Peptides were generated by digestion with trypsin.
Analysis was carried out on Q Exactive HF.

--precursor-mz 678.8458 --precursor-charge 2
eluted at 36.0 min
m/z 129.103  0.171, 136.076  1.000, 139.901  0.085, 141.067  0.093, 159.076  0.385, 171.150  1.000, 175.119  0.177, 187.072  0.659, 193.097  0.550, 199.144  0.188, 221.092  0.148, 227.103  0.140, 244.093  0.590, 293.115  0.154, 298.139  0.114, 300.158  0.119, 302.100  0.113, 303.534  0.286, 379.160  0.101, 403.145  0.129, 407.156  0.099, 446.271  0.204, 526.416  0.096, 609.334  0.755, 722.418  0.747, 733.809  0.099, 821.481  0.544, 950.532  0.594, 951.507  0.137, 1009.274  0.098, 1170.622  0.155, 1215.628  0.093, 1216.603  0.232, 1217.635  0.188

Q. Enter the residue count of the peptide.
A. 12 residues in total.

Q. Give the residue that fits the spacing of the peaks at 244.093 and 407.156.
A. The step is 163.063; tyrosine (Y) has residue mass 163.063 and matches it.

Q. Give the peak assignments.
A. 136.076 (imm(Y)), 159.076 (a2), 175.119 (y1), 187.072 (b2), 193.097 (int. GY-CO), 221.092 (int. GY), 244.093 (b3), 293.115 (int. YE), 379.160 (a4), 407.156 (b4), 446.271 (y4), 609.334 (y5), 722.418 (y6), 821.481 (y7), 950.532 (y8), 1170.622 (y10)

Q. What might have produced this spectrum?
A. DAGYEVIYTGIR
Confidence: 99%
Also possible: -

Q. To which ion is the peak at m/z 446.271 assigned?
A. Identity of m/z 446.271: y4 - the last 4 residues (TGIR), charge 1+.

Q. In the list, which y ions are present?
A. y1, y4, y5, y6, y7, y8 and y10.

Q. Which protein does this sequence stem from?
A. Methylmalonyl-CoAmutase, subunit alpha (PF1946, Q8TZP1), residues 32 to 43.

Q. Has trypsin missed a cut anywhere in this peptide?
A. None present.